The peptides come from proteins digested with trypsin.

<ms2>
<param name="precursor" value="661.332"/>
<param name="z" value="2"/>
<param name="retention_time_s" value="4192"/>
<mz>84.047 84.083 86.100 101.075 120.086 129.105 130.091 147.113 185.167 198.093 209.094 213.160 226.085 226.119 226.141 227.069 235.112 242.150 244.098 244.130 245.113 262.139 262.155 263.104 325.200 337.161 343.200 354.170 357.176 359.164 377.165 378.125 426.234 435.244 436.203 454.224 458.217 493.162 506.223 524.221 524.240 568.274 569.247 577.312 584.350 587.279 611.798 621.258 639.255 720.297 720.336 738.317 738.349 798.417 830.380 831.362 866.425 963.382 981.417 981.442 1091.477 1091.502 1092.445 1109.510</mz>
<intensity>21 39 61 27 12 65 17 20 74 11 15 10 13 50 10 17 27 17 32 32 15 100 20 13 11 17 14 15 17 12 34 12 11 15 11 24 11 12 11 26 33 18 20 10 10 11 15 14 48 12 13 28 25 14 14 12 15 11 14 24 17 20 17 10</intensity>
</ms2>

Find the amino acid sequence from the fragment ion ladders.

The precursor ion (m/z 661.332, charge 2+) has a neutral mass of 1320.649 Da.

y series, read from the C-terminus, starting from water plus a proton (19.018):
y1 147.113: +128.095 = K
y2 262.139: +115.026 = D
y3 377.165: +115.026 = D
y4 524.240: +147.075 = F
y5 639.255: +115.015 = D
y6 738.317: +99.062 = V
y7 866.425: +128.108 = K
y8 981.442: +115.017 = D
y9 1109.510: +128.068 = Q
End of the y ladder to MH+: 212.15 = a gap that could be L/I + V

b series read N-terminus first; origin at a proton (1.007):
b2 213.160: +212.153 = a gap that could be L/I + V
b? 584.350: +371.190 = an unassigned stretch

So far the sequence reads [gap 212.153]QDKVDFDDK, with masses in place of the unread parts.

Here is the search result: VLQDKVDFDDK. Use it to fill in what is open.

212.153 Da is VL, whose residues add up to 212.152.
Its calculated mass is 1320.656 Da, and the precursor gives 1320.649.

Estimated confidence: very strong
Peaks accounted for: 147.11 (y1) | 262.14 (y2) | 377.17 (y3) | 524.24 (y4) | 639.26 (y5) | 738.32 (y6) | 866.43 (y7) | 981.44 (y8) | 1109.51 (y9) | 611.80 (y10²⁺) | 213.16 (b2) | 584.35 (b5) | 244.13 (y2-H2O) | 245.11 (y2-NH3) | 506.22 (y4-H2O) | 621.26 (y5-H2O) | 1091.50 (y9-H2O) | 185.17 (a2) | 343.20 (int DKV) | 357.18 (int LQD)